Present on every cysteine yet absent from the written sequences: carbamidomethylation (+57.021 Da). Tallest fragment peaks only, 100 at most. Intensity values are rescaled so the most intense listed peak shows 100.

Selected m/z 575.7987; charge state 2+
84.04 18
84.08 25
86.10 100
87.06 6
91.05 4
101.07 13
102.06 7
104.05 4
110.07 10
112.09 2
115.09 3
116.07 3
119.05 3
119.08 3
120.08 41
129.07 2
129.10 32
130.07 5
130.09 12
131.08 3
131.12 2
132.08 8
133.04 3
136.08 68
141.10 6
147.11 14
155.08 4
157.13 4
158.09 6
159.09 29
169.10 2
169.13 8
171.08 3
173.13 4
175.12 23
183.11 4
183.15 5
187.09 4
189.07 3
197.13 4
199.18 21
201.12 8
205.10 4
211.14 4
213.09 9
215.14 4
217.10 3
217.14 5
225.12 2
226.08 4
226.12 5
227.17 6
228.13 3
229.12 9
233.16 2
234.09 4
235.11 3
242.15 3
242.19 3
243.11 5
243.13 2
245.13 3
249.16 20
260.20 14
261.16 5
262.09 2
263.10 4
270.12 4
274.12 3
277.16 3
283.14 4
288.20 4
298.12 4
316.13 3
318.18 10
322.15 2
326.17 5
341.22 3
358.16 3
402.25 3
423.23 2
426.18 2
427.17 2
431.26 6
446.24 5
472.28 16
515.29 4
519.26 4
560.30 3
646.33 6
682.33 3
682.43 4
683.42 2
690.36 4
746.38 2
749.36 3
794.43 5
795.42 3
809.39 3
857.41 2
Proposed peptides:
- YLQWEIGNK [99%]
Modified residues: none; Formula: C54H79N13O15; Calculated mass: 1149.5819 Da; Precursor error: +0.9 ppm; Explained intensity: 48%; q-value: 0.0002; Protein's organism: Homo sapiens; Measured neutral mass: 1149.583 Da; Order not shown by the fragments: Y1-L2
Fragment annotation:
  86.10 immonium L/I
  136.08 immonium Y
  129.10 y1-18
  159.09 immonium W
  84.08 immonium K-17
  249.16 a2
  84.04 immonium E-18
  147.11 y1
  101.07 immonium Q
  130.09 y1-17
  318.18 y3
  102.06 immonium E
  87.06 immonium N
  431.26 y4
  261.16 y2
  277.16 b2
  560.30 y5
  746.38 y6
  857.41 y7-17

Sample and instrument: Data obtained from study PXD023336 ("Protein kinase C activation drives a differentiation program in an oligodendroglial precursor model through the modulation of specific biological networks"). The sample comes from Homo sapiens. The sample: strain: MO3.13 oligodendroglial cell line; material: cells; treatment: untreated control; medium: DMEM high glucose with 10% FBS. Proteolysis: trypsin. Fragmentation by HCD; spectra measured on Q Exactive.